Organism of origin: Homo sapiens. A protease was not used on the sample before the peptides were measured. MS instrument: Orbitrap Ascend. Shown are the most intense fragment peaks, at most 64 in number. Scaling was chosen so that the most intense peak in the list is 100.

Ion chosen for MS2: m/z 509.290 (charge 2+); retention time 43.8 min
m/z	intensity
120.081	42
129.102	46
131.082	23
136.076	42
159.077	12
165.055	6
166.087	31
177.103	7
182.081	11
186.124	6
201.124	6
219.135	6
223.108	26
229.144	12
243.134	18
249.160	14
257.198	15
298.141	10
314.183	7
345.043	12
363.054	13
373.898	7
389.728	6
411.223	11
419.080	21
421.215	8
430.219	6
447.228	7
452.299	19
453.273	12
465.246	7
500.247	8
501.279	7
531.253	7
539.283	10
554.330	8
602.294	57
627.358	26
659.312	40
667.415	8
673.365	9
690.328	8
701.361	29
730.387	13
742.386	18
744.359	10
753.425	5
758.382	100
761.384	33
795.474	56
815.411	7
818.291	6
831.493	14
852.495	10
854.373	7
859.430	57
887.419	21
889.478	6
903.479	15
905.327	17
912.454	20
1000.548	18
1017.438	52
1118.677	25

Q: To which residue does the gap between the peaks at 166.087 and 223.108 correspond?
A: They sit 57.021 apart, and that matches glycine (G) (residue mass 57.021).

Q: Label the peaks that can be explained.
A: 166.087 = y1 +F; 223.108 = y2 +G; 761.384 = y7; 889.478 = y8 +K; 257.198 = b2 +KK; 554.330 = b5 +PAE; 667.415 = b6 +L; 795.474 = b7 +Q; 852.495 = b8 +G; 447.228 = y4-17; 744.359 = y7-17; 389.728 = b7-17(2+); 298.141 = int PAE; 411.223 = int PAEL; 539.283 = int PAELQ; 120.081 = imm(F)

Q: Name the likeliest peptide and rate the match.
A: KKPAELQGF
Match probability: 0.99

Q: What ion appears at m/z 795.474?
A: The peak at m/z 795.474 is assigned to b7, which represents the first 7 residues (KKPAELQ), charge 1+.

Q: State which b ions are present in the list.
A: b2, b5, b6, b7 and b8.